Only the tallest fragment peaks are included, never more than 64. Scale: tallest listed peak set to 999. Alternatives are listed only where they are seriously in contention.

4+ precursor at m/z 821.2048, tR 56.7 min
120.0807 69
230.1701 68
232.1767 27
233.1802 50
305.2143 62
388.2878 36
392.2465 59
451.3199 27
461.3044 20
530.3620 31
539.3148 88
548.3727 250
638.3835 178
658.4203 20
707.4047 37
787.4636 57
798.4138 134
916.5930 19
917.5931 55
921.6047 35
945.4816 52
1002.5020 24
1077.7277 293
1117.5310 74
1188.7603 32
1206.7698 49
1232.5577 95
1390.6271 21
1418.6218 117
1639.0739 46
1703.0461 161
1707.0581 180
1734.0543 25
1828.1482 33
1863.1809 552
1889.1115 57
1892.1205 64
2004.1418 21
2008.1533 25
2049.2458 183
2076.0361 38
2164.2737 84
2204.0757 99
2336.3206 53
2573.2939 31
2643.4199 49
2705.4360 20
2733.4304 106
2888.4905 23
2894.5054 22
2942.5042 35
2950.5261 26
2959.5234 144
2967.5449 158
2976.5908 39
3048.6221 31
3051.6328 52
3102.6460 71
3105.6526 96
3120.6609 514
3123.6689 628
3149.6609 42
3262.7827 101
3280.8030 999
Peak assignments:
451.32  y1 +K(+304.21)
548.37  y2 +P
1077.73  y4 +PK(+304.21)
1206.77  y5 +E
1639.07  y6 +K(+304.21)
392.25  b1 +(+304.21)-S
539.31  b2 +F
638.38  b3 +V
798.41  b4 +C(+57.02)
945.48  b5 +F
1002.50  b6 +G
1117.53  b7 +D
1232.56  b8 +D
1418.62  b10 +GE
2076.04  b13 +PQK(+304.21)
530.36  y2-H2O
1188.76  y5-H2O
1390.63  a10
658.42  internal-PQK(+304.21)
787.46  internal-EPQK(+304.21)
120.08  immonium F
305.21  whole tag
Assignment: (+304.21)-SFVC(+57.02)FGDDGEPQK(+304.21)EPK(+304.21)PK(+304.21) 99%
PTMs: a TMTpro tag on the N-terminus, carbamidomethylation on C4, a TMTpro tag on K13, a TMTpro tag on K16 and a TMTpro tag on K18; Chemical formula: C123[13C]28H237N27[15N]8O42S; Source protein: Calmodulin-regulated spectrin-associated protein 2 (Camsap2, D4AEC2); Residues: 1011-1028; Measured neutral mass: 3280.790 Da

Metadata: The sample analysed here came from Rattus norvegicus. The sample: material: hippocampus; time: aged (70 weeks old at start); tmt mix: ethanol gavage and water gavage rats; fraction: 9. The proteins had been digested by trypsin. Instrument used: Q Exactive HF.